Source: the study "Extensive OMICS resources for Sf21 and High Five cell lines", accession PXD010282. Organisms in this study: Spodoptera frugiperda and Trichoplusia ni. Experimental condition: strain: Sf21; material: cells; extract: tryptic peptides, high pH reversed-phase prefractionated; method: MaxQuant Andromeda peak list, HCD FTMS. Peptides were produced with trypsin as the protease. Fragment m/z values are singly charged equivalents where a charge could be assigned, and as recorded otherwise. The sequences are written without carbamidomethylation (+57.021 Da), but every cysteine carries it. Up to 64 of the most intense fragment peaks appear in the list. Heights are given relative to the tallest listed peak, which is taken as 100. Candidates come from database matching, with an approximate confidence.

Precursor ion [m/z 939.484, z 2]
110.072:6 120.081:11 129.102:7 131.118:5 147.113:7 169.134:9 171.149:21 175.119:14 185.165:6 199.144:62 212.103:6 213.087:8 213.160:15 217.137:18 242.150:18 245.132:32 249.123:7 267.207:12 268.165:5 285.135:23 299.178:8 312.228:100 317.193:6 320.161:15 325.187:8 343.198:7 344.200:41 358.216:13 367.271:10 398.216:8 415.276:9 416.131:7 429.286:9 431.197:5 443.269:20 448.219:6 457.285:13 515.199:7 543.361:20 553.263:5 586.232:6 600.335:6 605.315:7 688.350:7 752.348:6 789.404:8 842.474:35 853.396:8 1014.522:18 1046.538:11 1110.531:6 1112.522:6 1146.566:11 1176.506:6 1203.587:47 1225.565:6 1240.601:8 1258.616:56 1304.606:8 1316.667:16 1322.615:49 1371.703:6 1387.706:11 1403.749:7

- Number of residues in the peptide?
  Number of residues: 17.

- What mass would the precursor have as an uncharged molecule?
  First m/z − 1.00728, then × 2: 1876.953 Da.

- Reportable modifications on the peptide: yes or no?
  Yes. What should be reported: oxidation on M12.

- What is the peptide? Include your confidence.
  VVLMLPDGSLTM[+15.9949]TELDK - almost certain

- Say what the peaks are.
  y1-H2O at 129.102 | y1 at 147.113 | a2 at 171.149 | b2 at 199.144 | b3 at 312.228 | internal VLM at 344.200 | internal LML at 358.216 | a4 at 415.276 | b4 at 443.269 | internal VLML at 457.285 | y5 at 605.315 | y6-CH4SO at 688.350 | y6 at 752.348 | y7-CH4SO at 789.404 | y7 at 853.396 | y10-CH4SO at 1046.538 | y10 at 1110.531 | y11 at 1225.565 | y12-CH4SO at 1258.616 | y12-H2O at 1304.606 | y12 at 1322.615 | y13-CH4SO at 1371.703

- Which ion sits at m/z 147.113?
  The ion y1 accounts for m/z 147.113: the last residue (K), charge 1+.

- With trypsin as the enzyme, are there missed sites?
  Missed cleavages: none.

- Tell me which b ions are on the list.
  b2, b3 and b4.

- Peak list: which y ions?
  y1, y5, y6, y7, y10, y11 and y12.